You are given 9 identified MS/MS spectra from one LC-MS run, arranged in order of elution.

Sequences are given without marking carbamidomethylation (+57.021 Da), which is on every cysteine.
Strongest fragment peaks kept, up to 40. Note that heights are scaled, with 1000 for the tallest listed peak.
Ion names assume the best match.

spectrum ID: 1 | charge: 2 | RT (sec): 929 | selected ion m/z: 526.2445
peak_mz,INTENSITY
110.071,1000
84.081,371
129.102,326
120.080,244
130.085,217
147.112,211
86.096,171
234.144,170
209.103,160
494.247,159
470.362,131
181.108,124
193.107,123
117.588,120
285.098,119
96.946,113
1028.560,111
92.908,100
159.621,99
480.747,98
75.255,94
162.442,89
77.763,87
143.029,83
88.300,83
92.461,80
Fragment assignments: 84.081 [Imm-K-NH3], 86.096 [Imm-L/I], 110.071 [Imm-H], 120.080 [Imm-F], 129.102 [y1-H2O], 130.085 [y1-NH3], 147.112 [y1], 234.144 [y2], 285.098 [b2], 494.247 [p-CH4SO++]
Peptide: HM[+15.9949]GSLEFSK
ID confidence: strong, 90%
PTMs: oxidation on M2 | Calculated mass: 1050.4804 Da | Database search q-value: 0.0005 | Protein's organism: Nitrospira moscoviensis | Neutral mass: 1050.474 Da | Residues whose order the peaks leave open: H1-M2, G3-F7

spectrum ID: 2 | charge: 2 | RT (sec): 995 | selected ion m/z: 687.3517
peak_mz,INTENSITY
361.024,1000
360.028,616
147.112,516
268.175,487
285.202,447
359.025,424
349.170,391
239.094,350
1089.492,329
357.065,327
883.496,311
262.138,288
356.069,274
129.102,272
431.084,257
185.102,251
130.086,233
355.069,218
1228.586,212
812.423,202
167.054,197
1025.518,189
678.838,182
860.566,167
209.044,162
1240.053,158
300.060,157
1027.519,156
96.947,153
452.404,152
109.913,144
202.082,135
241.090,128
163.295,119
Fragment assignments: 129.102 [y1-H2O], 130.086 [y1-NH3], 147.112 [y1], 262.138 [y2], 268.175 [b2-NH3], 285.202 [b2], 349.170 [y3], 678.838 [p-NH3++], 812.423 [b7], 1089.492 [y10], 1228.586 [y11-NH3]
Peptide: KRPPMAMVNSDK
ID confidence: strong, 90%
PTMs: none | Calculated mass: 1372.6955 Da | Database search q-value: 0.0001 | Protein's organism: Nitrospira moscoviensis | Neutral mass: 1372.689 Da | Residues whose order the peaks leave open: K1-R2, P3-M7, V8-N9

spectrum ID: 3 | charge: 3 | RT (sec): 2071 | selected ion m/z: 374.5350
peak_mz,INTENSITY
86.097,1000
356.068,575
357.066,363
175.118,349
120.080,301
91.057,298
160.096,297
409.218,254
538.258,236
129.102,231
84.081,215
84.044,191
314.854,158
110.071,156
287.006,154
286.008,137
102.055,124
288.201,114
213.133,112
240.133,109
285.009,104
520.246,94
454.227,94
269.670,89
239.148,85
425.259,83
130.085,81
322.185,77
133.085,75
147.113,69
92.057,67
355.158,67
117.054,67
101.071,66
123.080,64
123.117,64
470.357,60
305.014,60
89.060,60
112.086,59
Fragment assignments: 84.044 [Imm-E-H2O], 84.081 [Imm-K-NH3], 86.097 [Imm-L/I], 101.071 [a1], 102.055 [Imm-E], 112.086 [Imm-R-NH3], 120.080 [b2-H2O++], 175.118 [y1], 239.148 [b2-H2O], 240.133 [b2-NH3], 322.185 [y2], 355.158 [b3-NH3], 409.218 [y3], 454.227 [b4-NH3], 520.246 [y4-H2O], 538.258 [y4]
Peptide: QKDVLESFR
ID confidence: very strong, 98%
PTMs: none | Calculated mass: 1120.5877 Da | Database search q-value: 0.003 | Protein's organism: Nitrospira moscoviensis | Neutral mass: 1120.583 Da | Residues whose order the peaks leave open: Q1-L5

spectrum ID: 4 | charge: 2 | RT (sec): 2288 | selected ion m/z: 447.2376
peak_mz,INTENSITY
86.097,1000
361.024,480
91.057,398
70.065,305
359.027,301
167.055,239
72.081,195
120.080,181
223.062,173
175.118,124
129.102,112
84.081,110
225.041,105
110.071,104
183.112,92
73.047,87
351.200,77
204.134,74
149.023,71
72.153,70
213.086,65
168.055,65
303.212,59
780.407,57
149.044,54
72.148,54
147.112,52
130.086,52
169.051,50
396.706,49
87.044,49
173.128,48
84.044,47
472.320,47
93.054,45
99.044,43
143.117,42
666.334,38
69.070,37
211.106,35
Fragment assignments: 84.081 [Imm-K-NH3], 86.097 [Imm-L/I], 120.080 [Imm-F], 129.102 [y1-H2O], 130.086 [y1-NH3], 147.112 [y1], 204.134 [y2], 211.106 [b2-NH3], 351.200 [y3], 666.334 [y6]
Peptide: LNSDLFGK
ID confidence: very strong, 99%
PTMs: none | Calculated mass: 892.4654 Da | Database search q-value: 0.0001 | Protein's organism: Nitrospira moscoviensis | Neutral mass: 892.461 Da | Residues whose order the peaks leave open: L1-N2, S3-L5

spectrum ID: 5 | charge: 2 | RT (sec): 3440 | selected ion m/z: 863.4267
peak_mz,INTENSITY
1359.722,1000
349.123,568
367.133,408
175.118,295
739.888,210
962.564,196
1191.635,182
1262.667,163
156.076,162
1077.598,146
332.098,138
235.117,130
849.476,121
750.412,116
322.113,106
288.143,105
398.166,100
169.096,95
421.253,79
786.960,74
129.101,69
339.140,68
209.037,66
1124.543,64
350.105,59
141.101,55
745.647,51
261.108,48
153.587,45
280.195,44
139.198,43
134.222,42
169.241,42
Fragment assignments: 141.101 [int(PA-CO)], 169.096 [int(PA)], 175.118 [y1], 235.117 [int(HP)], 339.140 [a3], 349.123 [b3-H2O], 350.105 [b3-NH3], 367.133 [b3], 398.166 [int(PAND)], 421.253 [y3], 739.888 [y13-H2O++], 750.412 [y6], 849.476 [y7], 962.564 [y8], 1077.598 [y9], 1191.635 [y10], 1262.667 [y11], 1359.722 [y12]
Peptide: NDHPANDIVTVEFVR
ID confidence: very strong, 99%
PTMs: none | Calculated mass: 1724.8482 Da | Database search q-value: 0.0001 | Protein's organism: Nitrospira moscoviensis | Neutral mass: 1724.839 Da | Residues whose order the peaks leave open: N1-H3, T10-E12, F13-V14

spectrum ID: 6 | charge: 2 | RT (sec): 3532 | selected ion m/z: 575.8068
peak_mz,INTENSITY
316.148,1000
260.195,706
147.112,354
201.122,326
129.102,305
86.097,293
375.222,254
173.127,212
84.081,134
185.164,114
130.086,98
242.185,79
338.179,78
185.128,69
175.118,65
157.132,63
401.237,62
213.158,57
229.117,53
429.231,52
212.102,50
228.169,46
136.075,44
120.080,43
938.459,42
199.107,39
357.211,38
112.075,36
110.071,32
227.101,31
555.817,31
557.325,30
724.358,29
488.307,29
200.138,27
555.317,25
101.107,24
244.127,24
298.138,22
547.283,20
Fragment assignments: 86.097 [Imm-L/I], 136.075 [Imm-Y], 175.118 [y1], 185.164 [a2], 213.158 [b2], 338.179 [y2], 724.358 [y6], 938.459 [y8]
Peptide: LVVDLSADYR
ID confidence: strong, 90%
PTMs: none | Calculated mass: 1149.6030 Da | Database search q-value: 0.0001 | Protein's organism: Nitrospira moscoviensis | Neutral mass: 1149.599 Da | Residues whose order the peaks leave open: L1-V2, V3-D4, L5-D8

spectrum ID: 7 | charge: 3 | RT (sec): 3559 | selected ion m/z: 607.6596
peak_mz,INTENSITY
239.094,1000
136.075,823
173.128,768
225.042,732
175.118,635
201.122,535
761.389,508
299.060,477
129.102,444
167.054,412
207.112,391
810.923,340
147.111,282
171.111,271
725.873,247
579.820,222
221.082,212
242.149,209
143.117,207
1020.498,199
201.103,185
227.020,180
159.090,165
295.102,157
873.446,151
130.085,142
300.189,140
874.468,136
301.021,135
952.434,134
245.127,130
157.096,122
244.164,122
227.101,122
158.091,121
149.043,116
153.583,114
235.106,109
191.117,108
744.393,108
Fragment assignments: 136.075 [Imm-Y], 158.091 [y1-NH3], 173.128 [a2], 175.118 [y1], 201.122 [b2], 300.189 [b3], 579.820 [y10++], 725.873 [y12++], 761.389 [y13++], 810.923 [y14++], 874.468 [y8]
Peptide: SLVAYEQRPAVVAFDR
ID confidence: strong, 90%
PTMs: none | Calculated mass: 1819.9581 Da | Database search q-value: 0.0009 | Protein's organism: Nitrospira moscoviensis | Neutral mass: 1819.957 Da | Residues whose order the peaks leave open: S1-L2, Y5-E6, Q7-R8, P9-D15

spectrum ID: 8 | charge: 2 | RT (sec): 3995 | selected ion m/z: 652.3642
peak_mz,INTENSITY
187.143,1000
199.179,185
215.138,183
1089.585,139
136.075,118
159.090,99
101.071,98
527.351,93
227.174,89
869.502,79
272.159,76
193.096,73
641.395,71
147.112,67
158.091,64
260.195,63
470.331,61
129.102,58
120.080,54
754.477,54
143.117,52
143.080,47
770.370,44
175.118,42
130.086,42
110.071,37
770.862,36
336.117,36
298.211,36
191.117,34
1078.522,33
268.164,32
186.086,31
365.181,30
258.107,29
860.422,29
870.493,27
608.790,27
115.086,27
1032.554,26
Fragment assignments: 129.102 [y1-H2O], 130.086 [y1-NH3], 136.075 [Imm-Y], 147.112 [y1], 187.143 [a2], 199.179 [int(IL-CO)], 215.138 [b2], 227.174 [int(IL)], 260.195 [y2], 268.164 [int(GPI)], 272.159 [b3], 336.117 [int(GYD)], 470.331 [y4], 527.351 [y5], 641.395 [y6], 754.477 [y7], 869.502 [y8], 1089.585 [y10]
Peptide: TLGYDLNGPILK
ID confidence: very strong, 99%
PTMs: none | Calculated mass: 1302.7184 Da | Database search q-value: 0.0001 | Protein's organism: Nitrospira moscoviensis | Neutral mass: 1302.714 Da | Residues whose order the peaks leave open: T1-L2, P9-I10

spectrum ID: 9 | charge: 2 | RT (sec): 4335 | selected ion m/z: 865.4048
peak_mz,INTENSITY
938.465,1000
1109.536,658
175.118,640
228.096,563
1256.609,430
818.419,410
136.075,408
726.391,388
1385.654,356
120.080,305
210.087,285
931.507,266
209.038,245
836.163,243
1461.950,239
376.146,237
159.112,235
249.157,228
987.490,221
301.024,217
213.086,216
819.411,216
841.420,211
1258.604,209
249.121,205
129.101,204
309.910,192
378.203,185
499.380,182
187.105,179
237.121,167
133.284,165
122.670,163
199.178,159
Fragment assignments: 120.080 [Imm-F], 136.075 [Imm-Y], 175.118 [y1], 213.086 [int(PD)], 228.096 [b3-H2O], 726.391 [y6], 841.420 [y7], 938.465 [y8], 1109.536 [y10], 1256.609 [y11], 1385.654 [y12]
Peptide: ASSVEFGNPDFVAYAR
ID confidence: strong, 90%
PTMs: none | Calculated mass: 1728.8107 Da | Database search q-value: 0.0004 | Protein's organism: Nitrospira moscoviensis | Neutral mass: 1728.795 Da | Residues whose order the peaks leave open: A1-V4, G7-N8, F11-A15

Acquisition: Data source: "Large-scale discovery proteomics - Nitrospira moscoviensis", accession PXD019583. The biological material was derived from Nitrospira moscoviensis. Sample conditions: run type: fraction series; strain: M-1; genome: NZ_CP011801.1; material: cells; medium: NOB mineral salts medium with nitrite; setting: membrane bioreactor, steady state; extract: soluble protein fraction, high pH reversed-phase fractionated; fraction: high pH fraction 4. Protease for the digest: trypsin. The instrument in this experiment was Q Exactive.